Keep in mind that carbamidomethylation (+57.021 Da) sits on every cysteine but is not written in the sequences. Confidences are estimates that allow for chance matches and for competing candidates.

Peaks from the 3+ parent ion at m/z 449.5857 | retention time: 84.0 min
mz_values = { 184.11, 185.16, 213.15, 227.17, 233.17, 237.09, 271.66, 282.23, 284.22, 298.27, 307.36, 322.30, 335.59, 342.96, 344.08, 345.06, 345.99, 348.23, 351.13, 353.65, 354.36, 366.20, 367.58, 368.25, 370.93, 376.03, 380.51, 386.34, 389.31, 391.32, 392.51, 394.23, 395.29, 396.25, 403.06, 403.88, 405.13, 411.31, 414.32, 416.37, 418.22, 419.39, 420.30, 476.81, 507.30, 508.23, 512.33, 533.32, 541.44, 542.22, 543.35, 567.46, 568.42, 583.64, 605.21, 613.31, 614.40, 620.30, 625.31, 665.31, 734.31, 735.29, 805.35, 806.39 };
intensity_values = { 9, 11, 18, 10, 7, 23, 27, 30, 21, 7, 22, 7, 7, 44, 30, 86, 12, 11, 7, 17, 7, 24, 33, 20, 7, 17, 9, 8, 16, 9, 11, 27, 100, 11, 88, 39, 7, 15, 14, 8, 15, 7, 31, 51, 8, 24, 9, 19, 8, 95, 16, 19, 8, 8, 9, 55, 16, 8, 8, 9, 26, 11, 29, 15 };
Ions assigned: 282.23 is y2 | 395.29 is y3 | 542.22 is y4 | 271.66 is y4++ | 613.31 is y5 | 307.36 is y5++ | 420.30 is y7++ | 508.23 is b4 | 605.21 is b5 | 734.31 is b6 | 367.58 is b6++ | 805.35 is b7 | 403.06 is b7++ | 476.81 is b8++ | 533.32 is b9++ | 298.27 is y5-H2O++ | 396.25 is y3 iso1 | 543.35 is y4 iso1 | 614.40 is y5 iso1 | 735.29 is b6 iso1 | 806.39 is b7 iso1
Best hit: M[+15.9949]K[+4.0251]IDPEAFITR[+6.0201] (almost certain)
Modifications: oxidation on M1, a SILAC label on K2 and a heavy SILAC label on R11 | Molecular formula: C53[13C]6H93[2H]4N15O18S | Precursor mass error: +3.2 ppm | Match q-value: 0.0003 | Protein: Stalled ribosome sensor GCN1 (GCN1, Q92616) | Location: 694-704 | Protein's organism: Homo sapiens

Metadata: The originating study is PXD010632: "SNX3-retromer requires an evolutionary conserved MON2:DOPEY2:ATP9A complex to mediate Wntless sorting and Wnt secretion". The specimen is from Homo sapiens. Conditions of this sample: strain: RPE-1; material: cell lysate; extract: GFP nanotrap immunoprecipitation; silac channels: GFP (light), GFP-SNX3 (medium), GFP-SNX12 (heavy). Digestion: trypsin. Acquired on LTQ Orbitrap Velos with CID. Fragments were measured at unit resolution, so match them within 0.5 m/z.